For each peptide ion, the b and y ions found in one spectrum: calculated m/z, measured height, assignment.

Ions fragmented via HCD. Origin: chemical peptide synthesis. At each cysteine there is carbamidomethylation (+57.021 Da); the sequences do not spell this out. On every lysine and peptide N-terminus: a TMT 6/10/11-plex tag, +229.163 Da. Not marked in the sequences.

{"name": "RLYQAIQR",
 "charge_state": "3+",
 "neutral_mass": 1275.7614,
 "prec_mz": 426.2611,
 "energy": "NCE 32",
 "mz": [175.119, 193.639, 303.178, 331.713, 386.271, 395.742, 416.262, 431.261, 487.299, 487.803, 551.832, 615.357, 662.419, 778.421, 790.477, 861.514, 891.505, 974.598],
 "height": [90, 20, 30, 5, 5, 49, 50, 100, 88, 53, 40, 42, 17, 19, 7, 33, 16, 8],
 "annotation": ["y1", "b1^2+", "y2", "b3^2+", "b1", "b4^2+", "y3", "b5^2+", "y4", "b6^2+", "b7^2+", "y5", "b3", "y6", "b4", "b5", "y7", "b6"]}

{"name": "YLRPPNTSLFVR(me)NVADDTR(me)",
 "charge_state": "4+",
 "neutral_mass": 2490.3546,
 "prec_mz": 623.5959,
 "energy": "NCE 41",
 "mz": [189.135, 290.182, 331.713, 393.234, 405.209, 485.787, 506.318, 520.236, 536.311, 563.333, 578.304, 579.827, 591.273, 601.347, 610.655, 610.823, 634.370, 636.369, 690.342, 696.391, 709.903, 710.881, 734.734, 759.438, 761.405, 804.385, 818.426, 866.952, 915.479],
 "height": [14, 100, 2, 11, 9, 7, 7, 3, 1, 2, 3, 33, 6, 2, 8, 4, 1, 49, 3, 9, 50, 9, 17, 15, 8, 4, 9, 14, 15],
 "annotation": ["y1", "y2", "b3^2+", "b1", "y3", "b6^2+", "b2", "y4", "b7^2+", "b12^3+", "y15^3+", "b8^2+", "y5", "b13^3+", "y16^3+", "y10^2+", "b14^3+", "b9^2+", "y6", "b16^3+", "b10^2+", "y12^2+", "b17^3+", "b11^2+", "y13^2+", "y7", "y14^2+", "y15^2+", "y16^2+"]}

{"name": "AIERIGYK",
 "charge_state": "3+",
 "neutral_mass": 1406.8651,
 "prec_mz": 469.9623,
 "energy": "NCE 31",
 "mz": [270.173, 298.684, 301.207, 350.221, 355.226, 376.276, 414.291, 433.276, 435.274, 497.798, 516.806, 539.339, 543.334, 554.340, 596.361, 709.445],
 "height": [6, 2, 15, 54, 5, 100, 33, 41, 5, 5, 7, 32, 32, 19, 88, 40],
 "annotation": ["y2^2+", "y3^2+", "b1", "b4^2+", "y4^2+", "y1", "b2", "y5^2+", "b6^2+", "y6^2+", "b7^2+", "y2", "b3", "y7^2+", "y3", "y4"]}

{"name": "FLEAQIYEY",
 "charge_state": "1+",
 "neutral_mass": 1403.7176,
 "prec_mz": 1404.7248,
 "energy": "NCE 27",
 "mz": [377.239, 490.323, 619.365, 690.402, 818.461, 931.545, 1028.494, 1094.608, 1223.651],
 "height": [6, 10, 29, 26, 82, 100, 1, 53, 63],
 "annotation": ["b1", "b2", "b3", "b4", "b5", "b6", "y8", "b7", "b8"]}

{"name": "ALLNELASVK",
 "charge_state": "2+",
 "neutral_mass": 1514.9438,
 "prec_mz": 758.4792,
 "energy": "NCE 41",
 "mz": [301.207, 376.276, 414.291, 475.344, 527.375, 562.376, 633.413, 641.418, 746.497, 770.461, 875.540, 883.545, 954.582, 989.583, 1041.614, 1102.667, 1140.683, 1215.751],
 "height": [100, 69, 89, 19, 41, 37, 33, 37, 19, 58, 11, 27, 19, 15, 11, 8, 2, 4],
 "annotation": ["b1", "y1", "b2", "y2", "b3", "y3", "y4", "b4", "y5", "b5", "y6", "b6", "b7", "y7", "b8", "y8", "b9", "y9"]}

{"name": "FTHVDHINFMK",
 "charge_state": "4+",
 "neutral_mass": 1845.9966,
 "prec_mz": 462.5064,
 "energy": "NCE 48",
 "mz": [308.176, 322.838, 357.710, 376.276, 377.239, 415.224, 478.286, 483.753, 507.316, 615.345, 654.385, 714.414, 768.428, 829.441],
 "height": [27, 1, 3, 100, 51, 46, 71, 23, 40, 56, 7, 14, 2, 42],
 "annotation": ["b3^2+", "b6^3+", "b4^2+", "y1", "b1", "b5^2+", "b2", "b6^2+", "y2", "b3", "y3", "b4", "y4", "b5"]}

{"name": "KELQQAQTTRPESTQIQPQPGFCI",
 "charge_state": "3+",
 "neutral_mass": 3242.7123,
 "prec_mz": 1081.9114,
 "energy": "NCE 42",
 "mz": [132.102, 292.133, 358.739, 415.281, 439.201, 479.310, 496.222, 543.340, 578.858, 587.428, 593.275, 642.887, 693.411, 716.471, 821.986, 829.555, 935.033, 957.613, 1029.073, 1085.672, 1093.103, 1149.645, 1156.709, 1213.674, 1284.768, 1385.815, 1486.863],
 "height": [3, 100, 8, 5, 10, 12, 4, 17, 14, 32, 89, 17, 9, 34, 17, 16, 11, 21, 10, 11, 34, 10, 7, 15, 6, 4, 5],
 "annotation": ["y1", "y2", "b2^2+", "b3^2+", "y3", "b4^2+", "y4", "b5^2+", "b6^2+", "b1", "y5", "b7^2+", "b8^2+", "b2", "b10^2+", "b3", "b12^2+", "b4", "b14^2+", "b5", "b15^2+", "b16^2+", "b6", "b17^2+", "b7", "b8", "b9"]}

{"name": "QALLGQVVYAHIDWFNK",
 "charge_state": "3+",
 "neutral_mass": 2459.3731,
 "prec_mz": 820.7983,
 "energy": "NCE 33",
 "mz": [120.081, 358.229, 376.276, 429.266, 490.319, 542.350, 594.822, 630.340, 637.387, 655.434, 705.409, 711.872, 712.456, 761.951, 819.464, 823.466, 840.514, 938.493, 1038.651, 1051.577, 1188.636, 1201.714, 1259.673, 1272.751, 1422.737],
 "height": [3, 15, 31, 13, 47, 30, 43, 10, 50, 24, 45, 6, 11, 18, 41, 67, 66, 100, 35, 40, 18, 17, 10, 31, 10],
 "annotation": ["imm(F)", "b1", "y1", "b2", "y2", "b3", "y7^2+", "y8^2+", "y3", "b4", "b11^2+", "y9^2+", "b5", "b12^2+", "b13^2+", "y4", "b6", "y5", "b8", "y6", "y7", "b9", "y8", "b10", "y9"]}